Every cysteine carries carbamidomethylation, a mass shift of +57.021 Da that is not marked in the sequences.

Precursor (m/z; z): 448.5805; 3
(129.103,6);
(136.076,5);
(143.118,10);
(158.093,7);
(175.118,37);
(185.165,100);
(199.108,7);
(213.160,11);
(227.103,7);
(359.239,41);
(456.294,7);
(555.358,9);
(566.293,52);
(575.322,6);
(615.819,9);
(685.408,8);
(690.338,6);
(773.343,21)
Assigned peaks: 175.118: y1 +R, 359.239: y3 +AL, 575.322: y5 +TD, 690.338: y6 +D, 566.293: y10 2+, 615.819: y11 2+ +V, 213.160: b2 +LV, 158.093: y1-NH3, 185.165: a2
Putative peptide: LVGLDRDTDALR 99%
Mods: none | Calculated mass: 1342.7205 Da | Precursor mass error: -0.6 ppm | Explained intensity: 77% | Bonds covered: 6 of 11 | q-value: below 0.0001 | Protein match: 16S rRNA (Cytosine(1402)-N(4))-methyltransferase RsmH (rsmH, A0ACD4BA88) | Location: 53-64 | Neutral mass: 1342.720 Da

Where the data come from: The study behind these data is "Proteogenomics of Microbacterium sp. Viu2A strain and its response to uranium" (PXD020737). This sample is of Microbacterium sp. origin. Recorded for this sample: strain: Viu2A. Enzyme: trypsin. Recorded on Q Exactive HF.